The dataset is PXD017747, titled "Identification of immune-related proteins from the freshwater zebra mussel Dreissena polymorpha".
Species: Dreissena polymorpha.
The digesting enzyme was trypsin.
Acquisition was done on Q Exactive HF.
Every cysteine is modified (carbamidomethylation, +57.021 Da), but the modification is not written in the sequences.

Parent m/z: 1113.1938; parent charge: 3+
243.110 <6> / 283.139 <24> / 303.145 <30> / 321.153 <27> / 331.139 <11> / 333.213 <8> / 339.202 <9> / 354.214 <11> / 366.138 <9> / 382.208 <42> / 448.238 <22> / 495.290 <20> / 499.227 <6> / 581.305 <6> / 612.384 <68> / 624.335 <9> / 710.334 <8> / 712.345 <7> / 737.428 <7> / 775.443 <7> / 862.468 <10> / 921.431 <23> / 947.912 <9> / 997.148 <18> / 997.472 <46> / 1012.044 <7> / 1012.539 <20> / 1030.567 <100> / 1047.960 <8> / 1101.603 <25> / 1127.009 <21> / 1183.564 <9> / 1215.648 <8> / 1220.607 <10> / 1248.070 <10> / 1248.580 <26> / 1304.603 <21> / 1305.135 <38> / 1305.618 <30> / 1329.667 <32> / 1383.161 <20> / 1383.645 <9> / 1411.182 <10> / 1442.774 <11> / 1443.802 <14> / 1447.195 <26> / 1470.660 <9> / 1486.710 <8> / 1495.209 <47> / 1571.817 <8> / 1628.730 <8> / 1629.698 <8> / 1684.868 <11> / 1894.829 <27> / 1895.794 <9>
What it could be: {"GGSFPAGGVLELSATVHESATGKEESEFDDSVK": 0.90}
Calculated mass: 3336.5634 Da; Precursor error: -1.1 ppm; Bonds covered: 13 of 32; Protein: NTR domain-containing protein (DPMN_172131, A0A9D4E2J1); Position in protein: 319-351; Organism: Dreissena polymorpha; Residues whose order the peaks leave open: G1-F4, P5-A6, G7-V9, S13-A14, T15-V16, H17-E18, S19-A20, T21-E27, F28-D29, S31-K33
Fragment matches: [(283.14, "internal PAGG"), (331.14, "b4-H2O"), (333.21, "y3"), (382.21, "internal PAGGV"), (448.24, "y4"), (495.29, "internal PAGGVL"), (499.23, "b6-H2O"), (710.33, "y6"), (712.35, "b9-H2O"), (947.91, "y17(2+)"), (1047.96, "y19(2+)"), (1127.01, "y21(2+)"), (1183.56, "y22(2+)"), (1248.07, "y23(2+)"), (1248.58, "y23(2+) M+1"), (1304.60, "y24(2+)"), (1305.62, "b27-H2O(2+)"), (1411.18, "y27(2+)"), (1470.66, "y13"), (1486.71, "y29-NH3(2+)"), (1495.21, "y29(2+)"), (1628.73, "y15"), (1894.83, "y17")]